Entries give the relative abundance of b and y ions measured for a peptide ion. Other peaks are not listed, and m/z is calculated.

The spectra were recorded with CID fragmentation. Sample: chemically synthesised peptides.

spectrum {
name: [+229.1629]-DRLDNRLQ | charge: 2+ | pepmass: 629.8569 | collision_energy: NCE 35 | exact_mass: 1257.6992
#m/z	rel. int.	Annotation
260.160	20	y2+
345.197	120	b1+
365.208	10	b4++
416.262	40	y3+
422.230	10	b5++
457.762	380	y7++
500.280	260	b6++
501.298	100	b2+
530.305	999	y4+
556.822	280	b7++
614.382	60	b3+
645.331	10	y5+
729.409	919	b4+
758.416	40	y6+
843.452	30	b5+
914.517	70	y7+
}

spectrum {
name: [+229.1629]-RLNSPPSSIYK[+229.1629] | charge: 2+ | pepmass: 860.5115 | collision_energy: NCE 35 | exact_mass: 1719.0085
#m/z	rel. int.	Annotation
376.276	340	y1+
386.271	140	b1+
499.355	50	b2+
510.800	30	y7++
534.804	50	b8++
539.339	500	y2+
591.346	60	b9++
613.398	160	b3+
652.423	150	y3+
672.877	220	b10++
700.430	250	b4+
739.455	150	y4+
797.483	20	b5+
826.487	110	y5+
894.536	20	b6+
923.540	190	y6+
981.568	70	b7+
1020.593	999	y7+
1068.600	90	b8+
1107.625	220	y8+
1181.684	210	b9+
1221.668	130	y9+
1334.752	250	y10+
1344.747	300	b10+
}

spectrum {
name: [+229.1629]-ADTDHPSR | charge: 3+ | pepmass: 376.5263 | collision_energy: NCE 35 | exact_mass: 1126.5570
#m/z	rel. int.	Annotation
175.119	50	y1+
180.106	30	y3++
248.635	250	y4++
262.151	30	y2+
301.207	90	b1+
306.148	30	y5++
356.672	290	y6++
359.204	999	y3+
385.188	170	b5++
414.186	10	y7++
416.234	250	b2+
433.714	20	b6++
496.263	40	y4+
517.282	20	b3+
632.309	250	b4+
769.368	10	b5+
}

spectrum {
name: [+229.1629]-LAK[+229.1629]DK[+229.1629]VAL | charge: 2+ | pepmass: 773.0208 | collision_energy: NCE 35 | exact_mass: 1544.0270
#m/z	rel. int.	Annotation
302.207	50	y3+
330.236	120	y4++
343.254	60	b1+
414.291	30	b2+
443.792	999	b4++
566.379	40	y6++
601.897	60	y7++
622.421	300	b5++
659.465	699	y4+
671.955	360	b6++
707.473	480	b7++
886.576	629	b4+
1131.750	50	y6+
1202.787	120	y7+
}

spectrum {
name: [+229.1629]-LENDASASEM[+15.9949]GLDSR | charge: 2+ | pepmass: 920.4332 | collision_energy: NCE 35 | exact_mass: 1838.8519
#m/z	rel. int.	Annotation
262.151	180	y2+
343.254	60	b1+
377.178	20	y3+
472.297	140	b2+
547.283	50	y5+
586.340	50	b3+
684.788	20	y13++
694.319	110	y6+
701.367	999	b4+
772.404	120	b5+
823.361	20	y7+
859.436	130	b6+
910.393	50	y8+
930.473	70	b7+
981.431	30	y9+
1017.505	70	b8+
1068.463	60	y10+
1139.500	549	y11+
1146.548	240	b9+
1254.527	30	y12+
1293.583	50	b10+
1350.604	30	b11+
1368.570	130	y13+
1463.689	40	b12+
1497.612	90	y14+
1578.715	789	b13+
1665.748	30	b14+
}

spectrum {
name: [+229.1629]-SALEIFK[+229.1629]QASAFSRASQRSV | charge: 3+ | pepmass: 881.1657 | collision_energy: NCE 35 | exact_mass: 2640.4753
#m/z	rel. int.	Annotation
317.202	83	b1+
388.239	250	b2+
501.323	333	b3+
554.797	83	y10++
576.310	166	y5+
598.313	83	y11++
624.392	500	b7++
630.366	916	b4+
633.831	250	y12++
647.347	250	y6+
688.421	666	b8++
697.860	166	y13++
723.940	416	b9++
743.450	333	b5+
767.456	416	b10++
802.974	500	b11++
803.448	666	y7+
890.480	166	y8+
920.024	166	b13++
950.024	333	y15++
998.075	416	b14++
1006.566	999	y16++
1033.594	166	b15++
1071.087	416	y17++
1077.110	250	b16++
1108.586	166	y10+
1127.629	250	y18++
1141.139	416	b17++
1163.147	916	y19++
1195.618	250	y11+
1219.189	166	b18++
1247.776	166	b7+
}

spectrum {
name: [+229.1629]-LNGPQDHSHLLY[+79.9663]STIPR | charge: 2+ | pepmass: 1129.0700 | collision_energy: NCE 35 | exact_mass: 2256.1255
#m/z	rel. int.	Annotation
343.254	30	b1+
385.256	20	y3+
457.297	110	b2+
486.303	30	y4+
514.319	60	b3+
539.778	10	b8++
573.336	60	y5+
590.300	20	y9++
608.307	10	b9++
611.371	20	b4+
664.849	20	b10++
702.345	10	y11++
721.391	50	b11++
739.430	140	b5+
816.365	60	y6+
823.888	20	y13++
842.906	20	b12++
854.457	999	b6+
872.414	30	y14++
886.422	30	b13++
900.925	50	y15++
929.449	110	y7+
936.946	20	b14++
957.947	50	y16++
991.516	120	b7+
993.488	50	b15++
1042.014	60	b16++
1042.533	130	y8+
1078.548	100	b8+
1179.592	100	y9+
1215.607	80	b9+
1266.624	110	y10+
1328.691	90	b10+
1403.683	659	y11+
1441.775	60	b11+
1518.710	30	y12+
1684.805	20	b12+
1743.821	20	y14+
1771.837	10	b13+
1800.843	40	y15+
1914.886	30	y16+
1985.968	60	b15+
}

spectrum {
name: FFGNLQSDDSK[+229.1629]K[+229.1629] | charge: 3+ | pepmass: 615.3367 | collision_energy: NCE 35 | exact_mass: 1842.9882
#m/z	rel. int.	Annotation
295.144	80	b2+
352.166	20	b3+
367.270	50	y2++
376.276	130	y1+
410.786	180	y3++
466.208	60	b4+
468.300	160	y4++
525.813	150	y5++
569.329	819	y6++
579.293	500	b5+
633.359	809	y7++
689.901	340	y8++
707.351	90	b6+
734.867	40	b11++
746.922	130	y9++
775.433	999	y10++
794.383	20	b7+
820.566	10	y3+
848.967	20	y11++
909.410	20	b8+
1024.437	20	b9+
}

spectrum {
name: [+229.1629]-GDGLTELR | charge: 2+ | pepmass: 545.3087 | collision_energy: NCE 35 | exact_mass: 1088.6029
#m/z	rel. int.	Annotation
175.119	90	y1+
287.192	20	b1+
288.203	799	y2+
402.219	380	b2+
417.246	20	y3+
459.240	40	b3+
518.293	30	y4+
572.324	90	b4+
673.372	110	b5+
688.399	340	y6+
802.414	999	b6+
803.426	310	y7+
915.498	150	b7+
}

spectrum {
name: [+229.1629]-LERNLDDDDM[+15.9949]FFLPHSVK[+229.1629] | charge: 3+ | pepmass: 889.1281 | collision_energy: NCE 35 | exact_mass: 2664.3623
#m/z	rel. int.	Annotation
343.254	71	b1+
371.724	36	b4++
376.276	464	y1+
398.748	107	y5++
472.297	107	b2+
475.344	71	y2+
485.780	143	b6++
528.824	71	y7++
543.293	178	b7++
562.376	250	y3+
600.807	178	b8++
602.358	107	y8++
628.398	107	b3+
658.320	321	b9++
675.876	143	y9++
699.435	107	y4+
731.838	36	b10++
733.389	178	y10++
742.441	71	b4+
790.903	214	y11++
796.488	999	y5+
805.372	214	b11++
848.416	500	y12++
855.525	107	b5+
878.906	143	b12++
909.572	71	y6+
935.448	785	b13++
962.472	71	y14++
970.552	285	b6+
983.975	71	b14++
1019.493	143	y15++
1052.504	107	b15++
1056.640	107	y7+
1085.579	250	b7+
1096.020	107	b16++
1145.554	178	b17++
1200.606	143	b8+
1315.633	143	b9+
1869.889	71	b13+
}

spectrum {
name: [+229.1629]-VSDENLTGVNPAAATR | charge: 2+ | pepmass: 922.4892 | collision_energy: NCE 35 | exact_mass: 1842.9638
#m/z	rel. int.	Annotation
276.167	10	y2+
329.239	130	b1+
347.204	20	y3+
416.271	100	b2+
418.241	40	y4+
489.278	20	y5+
531.298	999	b3+
586.331	270	y6+
660.340	210	b4+
700.374	240	y7+
714.857	10	y14++
758.374	20	y15++
774.383	270	b5+
799.442	70	y8+
856.464	270	y9+
887.467	270	b6+
957.511	370	y10+
988.515	130	b7+
1045.536	130	b8+
1070.595	220	y11+
1144.605	240	b9+
1184.638	230	y12+
1258.648	250	b10+
1313.681	579	y13+
1426.738	50	b12+
1428.708	70	y14+
1497.775	60	b13+
1515.740	280	y15+
1568.812	30	b14+
1669.859	50	b15+
}